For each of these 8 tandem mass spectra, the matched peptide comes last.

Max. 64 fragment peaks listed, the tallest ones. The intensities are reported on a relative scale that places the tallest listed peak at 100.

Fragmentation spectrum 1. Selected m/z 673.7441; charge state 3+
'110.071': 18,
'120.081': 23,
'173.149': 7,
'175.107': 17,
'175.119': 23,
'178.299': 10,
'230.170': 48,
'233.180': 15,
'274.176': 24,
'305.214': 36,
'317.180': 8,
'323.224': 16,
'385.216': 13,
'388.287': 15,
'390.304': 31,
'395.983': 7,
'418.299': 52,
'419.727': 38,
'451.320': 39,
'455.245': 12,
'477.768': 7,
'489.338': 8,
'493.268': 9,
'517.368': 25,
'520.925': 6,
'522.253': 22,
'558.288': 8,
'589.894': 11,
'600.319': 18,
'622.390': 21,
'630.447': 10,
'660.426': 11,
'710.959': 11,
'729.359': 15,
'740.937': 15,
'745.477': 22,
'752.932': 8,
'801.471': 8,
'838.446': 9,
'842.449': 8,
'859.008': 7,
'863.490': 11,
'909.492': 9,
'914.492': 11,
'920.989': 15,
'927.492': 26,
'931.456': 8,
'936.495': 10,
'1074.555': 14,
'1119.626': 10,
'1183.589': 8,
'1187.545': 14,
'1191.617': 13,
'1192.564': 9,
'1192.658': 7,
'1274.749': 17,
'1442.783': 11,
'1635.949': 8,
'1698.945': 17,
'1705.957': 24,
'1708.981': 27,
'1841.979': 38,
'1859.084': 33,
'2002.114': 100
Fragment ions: 305.214 [tag ion] | 390.304 [a1] | 418.299 [b1] | 451.320 [y1] | 517.368 [b2] | 600.319 [y2] | 630.447 [b3] | 729.359 [y3] | 745.477 [b4] | 801.471 [y8^2+] | 842.449 [y4] | 1274.749 [y5]
Top hit: [+304.2071]-IVLDK[+304.2071]LEC[+45.9877]K[+304.2071], probability 0.90
Protein match: GTP cyclohydrolase 1 feedback regulatory protein (Gchfr, P99025)

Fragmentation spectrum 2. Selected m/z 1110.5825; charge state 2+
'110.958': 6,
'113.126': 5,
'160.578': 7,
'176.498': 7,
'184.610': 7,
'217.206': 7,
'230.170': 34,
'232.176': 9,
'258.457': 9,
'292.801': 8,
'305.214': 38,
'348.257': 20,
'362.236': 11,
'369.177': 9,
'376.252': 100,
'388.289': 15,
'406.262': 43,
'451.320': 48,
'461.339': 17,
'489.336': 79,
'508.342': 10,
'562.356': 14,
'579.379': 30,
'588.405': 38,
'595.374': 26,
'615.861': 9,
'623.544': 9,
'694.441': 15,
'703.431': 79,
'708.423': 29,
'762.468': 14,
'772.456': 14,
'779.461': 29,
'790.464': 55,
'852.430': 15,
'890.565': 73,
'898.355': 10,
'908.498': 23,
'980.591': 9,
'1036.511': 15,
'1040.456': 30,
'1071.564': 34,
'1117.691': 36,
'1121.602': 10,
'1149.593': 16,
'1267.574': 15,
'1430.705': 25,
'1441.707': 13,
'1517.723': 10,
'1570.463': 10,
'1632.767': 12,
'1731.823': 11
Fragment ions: 305.214 [tag ion] | 348.257 [a1] | 376.252 [b1] | 451.320 [y1] | 461.339 [a2] | 489.336 [b2] | 562.356 [y2-NH3] | 579.379 [y2] | 588.405 [b3] | 703.431 [b4] | 708.423 [y3] | 762.468 [a5] | 772.456 [b5-H2O] | 779.461 [y4] | 790.464 [b5] | 908.498 [y5] | 1036.511 [b7] | 1071.564 [y6] | 1121.602 [a8] | 1149.593 [b8] | 1430.705 [y9] | 1441.707 [b10] | 1517.723 [y10] | 1632.767 [y11] | 1731.823 [y12]
Top hit: [+304.2071]-AIVDSPC[+45.9877]IYEAEQK[+304.2071], probability 0.90
Protein match: Adhesion G protein-coupled receptor L2 (Adgrl2, Q8JZZ7)

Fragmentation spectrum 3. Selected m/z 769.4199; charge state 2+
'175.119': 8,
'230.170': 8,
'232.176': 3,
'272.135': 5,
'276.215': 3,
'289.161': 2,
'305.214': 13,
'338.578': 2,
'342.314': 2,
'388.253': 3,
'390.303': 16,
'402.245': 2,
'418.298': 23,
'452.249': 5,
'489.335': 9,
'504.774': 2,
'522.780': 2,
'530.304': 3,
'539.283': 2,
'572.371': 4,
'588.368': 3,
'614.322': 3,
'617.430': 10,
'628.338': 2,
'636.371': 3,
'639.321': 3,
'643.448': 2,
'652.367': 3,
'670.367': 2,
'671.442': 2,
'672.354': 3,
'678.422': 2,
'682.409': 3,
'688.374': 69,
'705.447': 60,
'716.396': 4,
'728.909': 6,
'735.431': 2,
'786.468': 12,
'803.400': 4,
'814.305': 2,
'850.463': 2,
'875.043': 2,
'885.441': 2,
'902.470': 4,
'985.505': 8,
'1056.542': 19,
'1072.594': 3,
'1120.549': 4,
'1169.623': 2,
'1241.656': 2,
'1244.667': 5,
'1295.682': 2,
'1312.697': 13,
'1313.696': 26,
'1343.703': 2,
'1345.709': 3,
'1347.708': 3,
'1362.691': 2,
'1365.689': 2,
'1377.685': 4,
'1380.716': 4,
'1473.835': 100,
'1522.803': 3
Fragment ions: 175.119 [y1] | 272.135 [y2-NH3] | 289.161 [y2] | 305.214 [tag ion] | 390.303 [a1] | 402.245 [y3] | 418.298 [b1] | 489.335 [b2] | 530.304 [y4] | 572.371 [b3-CH4SO] | 614.322 [y5-NH3] | 636.371 [b3] | 670.367 [y6-H2O] | 671.442 [b4-CH4SO] | 688.374 [y6] | 786.468 [b5-CH4SO] | 803.400 [y7] | 850.463 [b5] | 885.441 [y8-NH3] | 902.470 [y8] | 985.505 [y9-CH4SO] | 1056.542 [y10-CH4SO] | 1072.594 [b8-CH4SO] | 1120.549 [y10] | 1345.709 [b10-H2O]
Top hit: (tmtpro)-IAM(ox)VDGTQINR, probability 0.99
Mass error: -0.1 ppm; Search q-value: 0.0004; Protein match: Voltage-dependent L-type calcium channel subunit alpha-1S (Cacna1s, Q02789); Order not shown by the fragments: G6-T7

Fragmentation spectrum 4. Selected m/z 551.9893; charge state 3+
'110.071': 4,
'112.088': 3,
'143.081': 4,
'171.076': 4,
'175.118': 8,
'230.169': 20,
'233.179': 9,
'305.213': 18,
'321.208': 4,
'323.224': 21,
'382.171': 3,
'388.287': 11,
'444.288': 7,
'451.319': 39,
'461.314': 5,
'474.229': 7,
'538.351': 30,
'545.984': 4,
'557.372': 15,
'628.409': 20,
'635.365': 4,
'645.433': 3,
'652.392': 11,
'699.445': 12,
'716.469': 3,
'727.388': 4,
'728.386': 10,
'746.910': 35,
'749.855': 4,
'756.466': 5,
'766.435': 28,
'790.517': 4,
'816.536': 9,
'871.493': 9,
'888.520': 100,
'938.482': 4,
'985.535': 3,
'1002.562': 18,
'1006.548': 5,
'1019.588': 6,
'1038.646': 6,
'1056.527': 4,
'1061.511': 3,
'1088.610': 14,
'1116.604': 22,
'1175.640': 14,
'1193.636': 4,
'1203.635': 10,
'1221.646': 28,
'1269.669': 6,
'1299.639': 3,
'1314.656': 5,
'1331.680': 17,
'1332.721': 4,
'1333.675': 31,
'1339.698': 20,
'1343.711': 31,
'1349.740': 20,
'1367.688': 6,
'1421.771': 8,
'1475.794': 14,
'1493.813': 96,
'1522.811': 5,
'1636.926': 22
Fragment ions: 112.088 [immonium R-NH3] | 143.081 [AA internal] | 305.213 [tag ion] | 323.224 [b3^2+] | 451.319 [y1] | 461.314 [b1] | 538.351 [y2] | 545.984 [parent-H2O^3+] | 557.372 [b2-NH3] | 628.409 [b3-NH3] | 635.365 [y3-NH3] | 645.433 [b3] | 652.392 [y3] | 699.445 [b4-NH3] | 716.469 [b4] | 756.466 [b5-NH3] | 766.435 [y4] | 871.493 [b6-NH3] | 888.520 [b6] | 938.482 [y6] | 985.535 [b7-NH3] | 1002.562 [b7] | 1088.610 [a8] | 1116.604 [b8] | 1175.640 [y9-H2O] | 1193.636 [y9] | 1203.635 [b9]
Top hit: (tmtpro)-RLAAGDNNSK(tmtpro), probability 0.99
Mass error: +0.3 ppm; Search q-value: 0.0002; Protein match: Ras GTPase-activating-like protein IQGAP1 (Iqgap1, Q9JKF1); Order not shown by the fragments: L2-A3, G5-D6

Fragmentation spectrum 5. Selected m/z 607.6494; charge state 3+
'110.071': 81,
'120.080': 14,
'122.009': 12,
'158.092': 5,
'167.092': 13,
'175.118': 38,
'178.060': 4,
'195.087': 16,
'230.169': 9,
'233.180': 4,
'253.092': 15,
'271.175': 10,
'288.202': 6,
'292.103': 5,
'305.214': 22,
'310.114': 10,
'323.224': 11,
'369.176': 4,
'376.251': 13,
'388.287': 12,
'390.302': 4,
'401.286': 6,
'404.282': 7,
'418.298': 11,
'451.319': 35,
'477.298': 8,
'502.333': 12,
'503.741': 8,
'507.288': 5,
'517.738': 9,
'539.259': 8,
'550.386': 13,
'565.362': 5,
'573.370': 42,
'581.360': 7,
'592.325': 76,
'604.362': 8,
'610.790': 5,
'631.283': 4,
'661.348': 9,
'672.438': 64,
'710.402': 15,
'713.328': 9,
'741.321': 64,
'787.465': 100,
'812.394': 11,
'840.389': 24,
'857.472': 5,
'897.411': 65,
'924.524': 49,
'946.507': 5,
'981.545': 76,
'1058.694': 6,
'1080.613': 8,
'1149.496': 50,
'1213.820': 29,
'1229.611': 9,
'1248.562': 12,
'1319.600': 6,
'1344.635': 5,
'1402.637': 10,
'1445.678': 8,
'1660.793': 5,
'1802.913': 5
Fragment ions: 110.071 [immonium H] | 158.092 [y1-NH3] | 167.092 [GH-CO internal] | 175.118 [y1] | 195.087 [GH internal] | 253.092 [HD internal] | 271.175 [y2-NH3] | 288.202 [y2] | 305.214 [tag ion] | 310.114 [GHD internal] | 376.251 [b1] | 401.286 [y3] | 477.298 [b2] | 502.333 [y4] | 517.738 [b7^2+] | 573.370 [y5] | 592.325 [b3] | 672.438 [y6] | 713.328 [a4] | 741.321 [b4] | 787.465 [y7] | 812.394 [a5] | 840.389 [b5] | 897.411 [b6] | 924.524 [y8] | 981.545 [y9] | 1080.613 [y10] | 1149.496 [b8] | 1229.611 [y11] | 1248.562 [b9] | 1319.600 [b10] | 1344.635 [y12] | 1402.637 [b11-H2O] | 1445.678 [y13]
Top hit: [+304.2071]-ATDC[+45.9877]VGHDVATLLR, probability 0.90
Protein match: Hexokinase-1 (Hk1, P17710)

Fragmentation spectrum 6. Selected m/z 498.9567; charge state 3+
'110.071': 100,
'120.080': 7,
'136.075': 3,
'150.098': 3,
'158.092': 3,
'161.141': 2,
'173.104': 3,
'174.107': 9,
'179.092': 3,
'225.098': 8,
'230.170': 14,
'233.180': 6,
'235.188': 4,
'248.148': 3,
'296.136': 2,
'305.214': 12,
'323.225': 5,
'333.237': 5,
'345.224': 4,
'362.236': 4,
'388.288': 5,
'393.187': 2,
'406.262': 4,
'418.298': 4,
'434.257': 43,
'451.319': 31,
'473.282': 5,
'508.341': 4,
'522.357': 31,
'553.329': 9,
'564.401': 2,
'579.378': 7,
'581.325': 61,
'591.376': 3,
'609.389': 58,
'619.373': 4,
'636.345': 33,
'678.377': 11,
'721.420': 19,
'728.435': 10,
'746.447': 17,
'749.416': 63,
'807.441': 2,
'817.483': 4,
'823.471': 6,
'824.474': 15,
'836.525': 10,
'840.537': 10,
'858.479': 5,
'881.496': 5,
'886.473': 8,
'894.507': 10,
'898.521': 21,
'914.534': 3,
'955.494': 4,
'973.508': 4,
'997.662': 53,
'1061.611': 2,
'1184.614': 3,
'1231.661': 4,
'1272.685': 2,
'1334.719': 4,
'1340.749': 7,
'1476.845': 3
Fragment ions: 110.071 [immonium H] | 120.080 [immonium F] | 225.098 [HS internal] | 296.136 [AHS internal] | 305.214 [tag ion] | 393.187 [PAHS internal] | 406.262 [a1] | 434.257 [b1] | 451.319 [y1] | 522.357 [y2] | 553.329 [a2] | 581.325 [b2] | 591.376 [y3-H2O] | 609.389 [y3] | 678.377 [b3] | 721.420 [a4] | 728.435 [y4-H2O] | 746.447 [y4] | 749.416 [b4] | 817.483 [y5] | 858.479 [a5] | 886.473 [b5] | 914.534 [y6] | 955.494 [b6-H2O] | 973.508 [b6] | 1061.611 [y7]
Top hit: (tmtpro)-EFPAHSAK(tmtpro), probability 0.99
Mass error: -0.3 ppm; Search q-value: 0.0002; Protein match: THO complex subunit 3 (Thoc3, Q8VE80); Order not shown by the fragments: none

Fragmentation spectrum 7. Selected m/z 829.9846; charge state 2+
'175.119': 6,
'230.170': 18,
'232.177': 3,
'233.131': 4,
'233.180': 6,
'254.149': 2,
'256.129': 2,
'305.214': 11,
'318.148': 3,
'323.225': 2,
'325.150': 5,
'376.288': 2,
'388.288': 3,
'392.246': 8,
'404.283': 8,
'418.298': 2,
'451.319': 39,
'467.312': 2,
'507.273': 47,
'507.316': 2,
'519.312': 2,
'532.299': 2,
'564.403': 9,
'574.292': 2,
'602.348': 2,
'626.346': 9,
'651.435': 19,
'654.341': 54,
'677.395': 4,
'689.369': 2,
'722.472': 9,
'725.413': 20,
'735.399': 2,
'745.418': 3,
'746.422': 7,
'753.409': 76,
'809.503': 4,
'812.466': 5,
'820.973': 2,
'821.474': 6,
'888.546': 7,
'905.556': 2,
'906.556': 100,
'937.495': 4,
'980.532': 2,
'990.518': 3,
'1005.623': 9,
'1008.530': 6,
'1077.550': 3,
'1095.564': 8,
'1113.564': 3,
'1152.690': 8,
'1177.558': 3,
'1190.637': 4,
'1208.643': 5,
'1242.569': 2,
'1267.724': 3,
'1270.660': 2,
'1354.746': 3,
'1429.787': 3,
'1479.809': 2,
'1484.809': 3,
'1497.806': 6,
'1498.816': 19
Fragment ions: 256.129 [PSA internal] | 305.214 [tag ion] | 392.246 [b1] | 451.319 [y1] | 507.273 [b2] | 564.403 [y2] | 626.346 [a3] | 651.435 [y3] | 654.341 [b3] | 722.472 [y4] | 725.413 [a4] | 735.399 [b4-H2O] | 753.409 [b4] | 809.503 [y5] | 820.973 [parent-H2O^2+] | 821.474 [parent-NH3^2+] | 888.546 [y6-H2O] | 906.556 [y6] | 937.495 [b6] | 980.532 [a7] | 990.518 [b7-H2O] | 1005.623 [y7] | 1008.530 [b7] | 1077.550 [b8-H2O] | 1095.564 [b8] | 1152.690 [y8] | 1190.637 [b9-H2O] | 1208.643 [b9] | 1267.724 [y9]
Top hit: (tmtpro)-SDFVPSASIK(tmtpro), probability 0.99
Mass error: +0.6 ppm; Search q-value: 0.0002; Protein match: Vacuolar protein sorting 13D (Vps13d, B1ART2); Order not shown by the fragments: none

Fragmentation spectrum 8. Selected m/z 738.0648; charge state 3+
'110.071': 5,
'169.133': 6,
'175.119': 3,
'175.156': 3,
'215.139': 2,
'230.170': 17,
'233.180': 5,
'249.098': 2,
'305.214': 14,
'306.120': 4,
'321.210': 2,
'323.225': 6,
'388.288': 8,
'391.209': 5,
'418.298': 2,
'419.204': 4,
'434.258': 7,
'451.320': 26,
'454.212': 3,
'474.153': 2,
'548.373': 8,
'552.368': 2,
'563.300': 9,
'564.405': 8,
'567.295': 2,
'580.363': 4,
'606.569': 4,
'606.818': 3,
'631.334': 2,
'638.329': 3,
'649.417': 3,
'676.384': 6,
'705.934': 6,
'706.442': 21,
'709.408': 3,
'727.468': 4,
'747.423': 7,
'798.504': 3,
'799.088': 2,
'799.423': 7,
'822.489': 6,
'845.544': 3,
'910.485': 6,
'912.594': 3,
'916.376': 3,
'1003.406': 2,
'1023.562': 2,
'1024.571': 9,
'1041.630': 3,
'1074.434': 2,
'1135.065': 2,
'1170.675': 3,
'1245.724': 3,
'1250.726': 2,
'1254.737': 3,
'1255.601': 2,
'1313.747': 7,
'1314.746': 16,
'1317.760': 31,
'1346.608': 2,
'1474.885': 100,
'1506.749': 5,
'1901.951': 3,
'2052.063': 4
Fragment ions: 305.214 [tag ion] | 451.320 [y1] | 454.212 [b1] | 552.368 [y2] | 567.295 [b2] | 638.329 [b3] | 706.442 [y4] | 916.376 [b5] | 1003.406 [b6] | 1074.434 [b7] | 1506.749 [b8]
Top hit: [+304.2071]-C[+45.9877]IAC[+45.9877]ESAK[+304.2071]PGTK[+304.2071], probability 0.90
Protein match: Nuclear pore complex protein Nup153 (Nup153, E9Q3G8)

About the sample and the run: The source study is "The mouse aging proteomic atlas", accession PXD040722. The sample derives from Mus musculus. Protease: trypsin. Instrument for these spectra: Orbitrap Fusion Lumos.